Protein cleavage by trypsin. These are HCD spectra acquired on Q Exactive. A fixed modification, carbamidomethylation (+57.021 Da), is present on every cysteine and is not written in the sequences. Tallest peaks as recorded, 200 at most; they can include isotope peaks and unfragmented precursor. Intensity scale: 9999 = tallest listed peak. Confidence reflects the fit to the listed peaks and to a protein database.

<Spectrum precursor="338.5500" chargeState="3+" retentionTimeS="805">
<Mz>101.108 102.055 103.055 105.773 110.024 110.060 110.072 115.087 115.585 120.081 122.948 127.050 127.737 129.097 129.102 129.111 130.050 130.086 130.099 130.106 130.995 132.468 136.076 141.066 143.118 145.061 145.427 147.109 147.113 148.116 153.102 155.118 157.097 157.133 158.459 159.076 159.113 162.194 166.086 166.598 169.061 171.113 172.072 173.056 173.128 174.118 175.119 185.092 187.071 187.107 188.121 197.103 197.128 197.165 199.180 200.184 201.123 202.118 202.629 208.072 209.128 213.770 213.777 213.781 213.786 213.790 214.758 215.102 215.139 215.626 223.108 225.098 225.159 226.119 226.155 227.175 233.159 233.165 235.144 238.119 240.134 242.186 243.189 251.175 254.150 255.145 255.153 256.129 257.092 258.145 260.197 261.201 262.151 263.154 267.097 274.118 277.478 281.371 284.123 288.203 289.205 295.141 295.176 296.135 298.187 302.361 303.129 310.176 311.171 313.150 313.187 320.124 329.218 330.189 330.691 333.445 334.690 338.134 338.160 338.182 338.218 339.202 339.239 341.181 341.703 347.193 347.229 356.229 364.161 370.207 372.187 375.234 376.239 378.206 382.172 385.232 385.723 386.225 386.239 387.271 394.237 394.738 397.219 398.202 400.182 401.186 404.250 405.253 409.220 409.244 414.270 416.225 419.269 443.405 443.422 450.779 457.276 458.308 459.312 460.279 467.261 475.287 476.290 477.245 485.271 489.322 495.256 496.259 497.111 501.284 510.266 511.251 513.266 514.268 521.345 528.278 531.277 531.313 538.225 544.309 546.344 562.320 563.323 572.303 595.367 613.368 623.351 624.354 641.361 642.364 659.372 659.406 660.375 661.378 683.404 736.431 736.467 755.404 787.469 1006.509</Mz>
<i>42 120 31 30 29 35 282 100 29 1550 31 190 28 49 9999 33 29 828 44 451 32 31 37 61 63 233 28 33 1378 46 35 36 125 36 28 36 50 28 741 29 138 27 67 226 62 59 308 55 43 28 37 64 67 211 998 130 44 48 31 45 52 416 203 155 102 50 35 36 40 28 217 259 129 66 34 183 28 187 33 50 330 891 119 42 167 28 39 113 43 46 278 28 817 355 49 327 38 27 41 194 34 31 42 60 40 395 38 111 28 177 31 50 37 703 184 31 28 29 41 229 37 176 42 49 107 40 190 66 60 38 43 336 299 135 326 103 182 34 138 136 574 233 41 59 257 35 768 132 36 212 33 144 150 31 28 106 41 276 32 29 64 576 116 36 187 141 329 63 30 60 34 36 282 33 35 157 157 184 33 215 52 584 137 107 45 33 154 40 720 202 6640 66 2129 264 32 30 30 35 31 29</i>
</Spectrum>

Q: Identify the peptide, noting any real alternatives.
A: LLKPSAGSIK - 0.99

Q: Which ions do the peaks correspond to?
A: y1 at 147.113, y2 at 260.197, y3 at 347.229, y3++ at 174.118, y4 at 404.250, y4++ at 202.629, y5 at 475.287, y6 at 562.320, y7 at 659.372, y7++ at 330.189, y8 at 787.469, y8++ at 394.237, y9++ at 450.779, b2 at 227.175, y1-H2O at 129.102, y1-NH3 at 130.086, y2-H2O at 242.186, y3-H2O at 329.218, y4-H2O at 386.239, y5-H2O at 457.276, y6-H2O at 544.309, y7-H2O at 641.361, y8-H2O++ at 385.232, y8-NH3++ at 385.723, b5-H2O at 521.345, b8-H2O at 736.431, a2 at 199.180, internal-PSA-H2O at 238.119, internal-GSI-H2O at 240.134, internal-PSA at 256.129, internal-GSI at 258.145, internal-KPS-H2O at 295.176, internal-SAGS at 303.129, internal-PSAG at 313.150, internal-KPS at 313.187, internal-LKP at 339.239, internal-PSAGS at 400.182, internal-PSAGSI at 513.266, K immonium at 101.108, y1 isotope at 148.116, a2 isotope at 200.184, y2-H2O isotope at 243.189, y2 isotope at 261.201, y7++ isotope at 330.691, y8-NH3++ isotope at 386.225, y8++ isotope at 394.738, internal-PSAGS isotope at 401.186, y4 isotope at 405.253, y5 isotope at 476.290, internal-PSAGSI isotope at 514.268, y6 isotope at 563.323, y7-H2O isotope at 642.364, y7 isotope at 660.375, y7 2nd isotope at 661.378

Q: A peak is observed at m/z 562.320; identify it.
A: m/z 562.320 represents y6, namely the last 6 residues (SAGSIK), charge 1+.

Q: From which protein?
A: ATP-binding cassette domain-containing protein (ttg2A_2, A0A129CZR0), residues 54 to 63; it is shared, with other genes numbering 3.